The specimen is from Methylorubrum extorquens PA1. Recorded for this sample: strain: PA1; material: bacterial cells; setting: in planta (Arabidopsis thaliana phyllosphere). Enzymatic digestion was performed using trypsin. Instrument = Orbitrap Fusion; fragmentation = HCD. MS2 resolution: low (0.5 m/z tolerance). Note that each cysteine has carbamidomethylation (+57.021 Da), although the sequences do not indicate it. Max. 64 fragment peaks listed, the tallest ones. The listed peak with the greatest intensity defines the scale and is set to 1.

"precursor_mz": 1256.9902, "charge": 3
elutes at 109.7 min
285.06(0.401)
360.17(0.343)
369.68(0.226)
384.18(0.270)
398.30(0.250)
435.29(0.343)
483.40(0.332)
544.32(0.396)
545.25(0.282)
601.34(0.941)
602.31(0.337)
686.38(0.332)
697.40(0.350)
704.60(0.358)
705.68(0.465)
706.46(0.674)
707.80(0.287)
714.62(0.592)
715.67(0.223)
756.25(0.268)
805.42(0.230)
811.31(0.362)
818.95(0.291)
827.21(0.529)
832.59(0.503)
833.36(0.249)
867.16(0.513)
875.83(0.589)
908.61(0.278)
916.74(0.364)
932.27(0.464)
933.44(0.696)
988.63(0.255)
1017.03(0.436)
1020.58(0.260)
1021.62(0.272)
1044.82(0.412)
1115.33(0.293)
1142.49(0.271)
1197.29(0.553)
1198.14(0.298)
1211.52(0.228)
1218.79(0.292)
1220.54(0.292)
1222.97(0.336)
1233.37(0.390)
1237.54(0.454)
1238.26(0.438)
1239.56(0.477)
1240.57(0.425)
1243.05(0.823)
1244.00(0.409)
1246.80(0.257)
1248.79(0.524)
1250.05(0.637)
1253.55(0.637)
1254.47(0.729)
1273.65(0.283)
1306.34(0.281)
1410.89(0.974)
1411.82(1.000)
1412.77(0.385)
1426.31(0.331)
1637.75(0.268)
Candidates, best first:
1. ATFDPTAQSTGSDELDLLLGGGLVPGTNTLLLGPSGVGK - fairly confident
Modified residues: none
Chemical formula: C165H270N42O58
Error: +0.5 ppm
Intensity explained: 28%
Cleavages seen: 12 of 38
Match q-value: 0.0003
Order taken from the database: A1-D4, P5-A7, S9-T10, G11-D16, G21-V24, P25-L31, P34-S35, G36-K39
Labelled peaks:
* 360.17 = y4
* 544.32 = y6 +PS
* 601.34 = y7 +G
* 714.62 = y8 +L
* 1410.89 = y15
* 435.29 = b4
* 704.60 = b7 +PTA
* 832.59 = b8 +Q
* 1020.58 = b10 +ST
* 818.95 = b16(2+)
* 988.63 = b19(2+) +LLL
* 1017.03 = b20(2+) +G
* 686.38 = b7-H2O
* 602.31 = y7 isotope
* 715.67 = y8 isotope
* 1411.82 = y15 isotope